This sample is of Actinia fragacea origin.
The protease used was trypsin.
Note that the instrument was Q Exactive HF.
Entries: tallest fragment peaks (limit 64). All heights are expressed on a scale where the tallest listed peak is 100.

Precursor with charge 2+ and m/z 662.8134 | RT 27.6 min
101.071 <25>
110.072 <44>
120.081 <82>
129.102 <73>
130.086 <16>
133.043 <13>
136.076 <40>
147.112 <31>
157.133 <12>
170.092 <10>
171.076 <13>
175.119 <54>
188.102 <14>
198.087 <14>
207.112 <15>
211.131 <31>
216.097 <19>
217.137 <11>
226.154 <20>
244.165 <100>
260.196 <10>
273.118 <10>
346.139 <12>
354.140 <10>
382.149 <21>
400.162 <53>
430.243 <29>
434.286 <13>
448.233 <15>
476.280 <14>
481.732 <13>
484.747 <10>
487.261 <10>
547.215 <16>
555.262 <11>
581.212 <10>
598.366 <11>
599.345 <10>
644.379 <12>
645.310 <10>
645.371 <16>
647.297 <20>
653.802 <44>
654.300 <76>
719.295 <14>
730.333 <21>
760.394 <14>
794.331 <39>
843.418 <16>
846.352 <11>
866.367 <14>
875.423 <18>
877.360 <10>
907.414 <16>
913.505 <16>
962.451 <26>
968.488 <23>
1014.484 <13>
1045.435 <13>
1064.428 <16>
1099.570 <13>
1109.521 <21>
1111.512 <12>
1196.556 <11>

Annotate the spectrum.
- 147.112: y1
- 244.165: y2
- 430.243: y3
- 645.371: y5
- 760.394: y6
- 875.423: y7
- 962.451: y8
- 481.732: y8 2+
- 1109.521: y9
- 555.262: y9 2+
- 1196.556: y10
- 216.097: b2
- 129.102: y1-H2O
- 130.086: y1-NH3
- 226.154: y2-H2O
- 198.087: b2-H2O
- 346.139: b3-NH3
- 547.215: b5-H2O
- 877.360: b8-H2O
- 1064.428: b9-NH3
- 101.071: a1
- 188.102: a2
- 653.802: precursor-H2O 2+
- 654.300: precursor-NH3 2+
- 120.081: F immonium

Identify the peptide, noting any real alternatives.
QSFSDDSKWPK 0.99

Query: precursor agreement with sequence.
The theoretical m/z is 662.8120, which gives an error of +2.0 ppm.